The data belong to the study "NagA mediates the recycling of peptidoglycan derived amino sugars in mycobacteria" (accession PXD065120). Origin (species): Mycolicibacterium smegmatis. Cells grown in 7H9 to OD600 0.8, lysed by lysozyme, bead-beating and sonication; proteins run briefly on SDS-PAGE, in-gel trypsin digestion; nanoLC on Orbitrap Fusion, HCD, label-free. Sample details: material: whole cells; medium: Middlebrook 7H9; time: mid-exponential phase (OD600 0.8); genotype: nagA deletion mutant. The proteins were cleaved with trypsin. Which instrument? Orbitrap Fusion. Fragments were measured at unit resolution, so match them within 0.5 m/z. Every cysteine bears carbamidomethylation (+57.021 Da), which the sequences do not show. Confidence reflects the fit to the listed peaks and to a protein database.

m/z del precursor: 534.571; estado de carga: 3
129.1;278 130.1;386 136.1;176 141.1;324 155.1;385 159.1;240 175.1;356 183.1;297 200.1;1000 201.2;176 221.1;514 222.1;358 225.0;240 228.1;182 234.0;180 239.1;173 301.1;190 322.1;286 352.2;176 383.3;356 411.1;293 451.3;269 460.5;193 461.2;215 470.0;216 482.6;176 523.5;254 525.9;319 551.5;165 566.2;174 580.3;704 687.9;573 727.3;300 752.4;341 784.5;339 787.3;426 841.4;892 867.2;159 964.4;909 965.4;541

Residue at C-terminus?
The residue is arginine (R).

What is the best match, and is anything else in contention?
NISGEHPDWDEFR [99%]

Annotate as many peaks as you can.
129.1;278[unknown] 130.1;386[unknown] 136.1;176[unknown] 141.1;324[unknown] 155.1;385[unknown] 159.1;240[immonium W] 175.1;356[y(1)] 183.1;297[unknown] 200.1;1000[a(2)] 201.2;176[unknown] 221.1;514[unknown] 222.1;358[unknown] 225.0;240[unknown] 228.1;182[b(2)] 234.0;180[unknown] 239.1;173[unknown] 301.1;190[unknown] 322.1;286[y(2)] 352.2;176[unknown] 383.3;356[unknown] 411.1;293[y(9)(3+)] 451.3;269[y(3)] 460.5;193[unknown] 461.2;215[unknown] 470.0;216[unknown] 482.6;176[y(7)(2+)] 523.5;254[unknown] 525.9;319[unknown] 551.5;165[y(8)(2+)] 566.2;174[y(4)] 580.3;704[unknown] 687.9;573[y(11)(2+)] 727.3;300[unknown] 752.4;341[y(5)] 784.5;339[unknown] 787.3;426[unknown] 841.4;892[unknown] 867.2;159[y(6)] 964.4;909[y(7)] 965.4;541[y(7) 13C]

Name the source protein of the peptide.
Pyridoxamine 5'-phosphate oxidase family protein (MSMEG_5170, A0R2M8), residues 109 to 121.

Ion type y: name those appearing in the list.
y1, y2, y3, y4, y5, y6, y7, y8, y9 and y11.

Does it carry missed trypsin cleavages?
No site was missed.

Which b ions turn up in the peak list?
b2.